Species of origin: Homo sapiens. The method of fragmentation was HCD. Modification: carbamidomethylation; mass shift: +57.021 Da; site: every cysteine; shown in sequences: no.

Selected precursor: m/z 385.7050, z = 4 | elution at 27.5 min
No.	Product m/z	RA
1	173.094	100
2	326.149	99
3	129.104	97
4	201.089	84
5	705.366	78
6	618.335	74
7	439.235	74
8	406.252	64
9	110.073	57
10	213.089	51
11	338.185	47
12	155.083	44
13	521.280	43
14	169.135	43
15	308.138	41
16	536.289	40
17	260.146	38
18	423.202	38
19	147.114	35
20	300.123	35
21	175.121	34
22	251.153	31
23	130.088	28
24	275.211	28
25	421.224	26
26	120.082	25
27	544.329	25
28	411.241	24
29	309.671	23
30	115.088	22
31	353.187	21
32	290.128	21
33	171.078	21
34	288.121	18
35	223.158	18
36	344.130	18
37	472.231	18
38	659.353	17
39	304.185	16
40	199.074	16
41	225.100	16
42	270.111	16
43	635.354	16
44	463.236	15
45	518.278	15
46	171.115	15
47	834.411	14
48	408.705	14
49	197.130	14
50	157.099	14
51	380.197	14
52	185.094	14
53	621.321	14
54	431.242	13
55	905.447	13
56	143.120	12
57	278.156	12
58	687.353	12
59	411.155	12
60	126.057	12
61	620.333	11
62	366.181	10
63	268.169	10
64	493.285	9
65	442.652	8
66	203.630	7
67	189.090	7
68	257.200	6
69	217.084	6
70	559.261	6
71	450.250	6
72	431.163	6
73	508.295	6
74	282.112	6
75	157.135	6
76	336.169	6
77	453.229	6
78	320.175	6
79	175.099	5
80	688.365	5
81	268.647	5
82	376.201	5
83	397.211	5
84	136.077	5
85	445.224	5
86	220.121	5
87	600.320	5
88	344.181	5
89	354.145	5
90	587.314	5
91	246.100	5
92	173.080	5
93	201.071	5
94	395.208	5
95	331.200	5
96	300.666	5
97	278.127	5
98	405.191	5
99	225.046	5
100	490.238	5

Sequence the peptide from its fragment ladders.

Precursor at m/z 385.7050 and 4+, hence neutral mass 1538.791 Da.

y-ion ladder, read starting at the C-terminus, from H2O plus a proton (19.018):
y1 147.114: +128.096 = K
y2 275.211: +128.097 = K
y3 406.252: +131.041 = M
y4 521.280: +115.028 = D
y5 618.335: +97.055 = P
y6 705.366: +87.031 = S
y7 834.411: +129.045 = E
y8 905.447: +71.036 = A
Between the last y ion and the whole peptide (MH+): 634.35 = residues left unassigned

b series from the N-terminal end, starting value H+ (1.007):
b2 189.090: +188.083 = a gap (could be S + T, in either order)
b3 326.149: +137.059 = H
b4 439.235: +113.086 = L/I
b5 536.289: +97.054 = P
b6 635.354: +99.065 = V

What the steps support is {188.083}HLPVAESPDMKK; they leave the rest open. L is written for L/I.

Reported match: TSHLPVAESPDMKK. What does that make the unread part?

188.083: TS, 188.080 by calculation
Whole peptide: calculated 1538.776 Da, measured 1538.791.

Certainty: 99%
Marked peaks:
  173.094 internal AE-28
  326.149 b3
  129.104 y1-18
  201.089 internal AE
  705.366 y6
  618.335 y5
  439.235 b4
  406.252 y3
  110.073 immonium H
  213.089 internal PD
  338.185 internal SHL
  521.280 y4
  169.135 internal PV-28
  308.138 b3-18
  536.289 b5
  260.146 internal MK
  147.114 y1
  300.123 internal SPD
  251.153 internal HL
  130.088 y1-17
  275.211 y2
  421.224 b4-18
  411.241 a4
  309.671 y5(2+)
  353.187 y6(2+)
  171.078 b2-18
  288.121 internal AES
  223.158 internal HL-28
  344.130 internal PDM
  472.231 internal PDMK
  199.074 internal ES-18
  225.100 internal SH
  270.111 internal AES-18
  635.354 b6
  518.278 b5-18
  171.115 internal VA
  834.411 y7
  408.705 y7-18(2+)
  197.130 internal PV
  157.099 internal SP-28
  185.094 internal SP
  905.447 y8
  143.120 internal VA-28
  687.353 y6-18
  268.169 internal PVA
  203.630 y3(2+)
  189.090 b2
  257.200 y2-18
  217.084 internal ES
  431.163 internal SPDM
  508.295 a5
  282.112 internal SPD-18
  453.229 y8(2+)
  320.175 internal SHL-18
  268.647 b5(2+)
  397.211 internal PVAE
  220.121 b4(2+)
  600.320 y5-18
  344.181 y6-18(2+)
  300.666 y5-18(2+)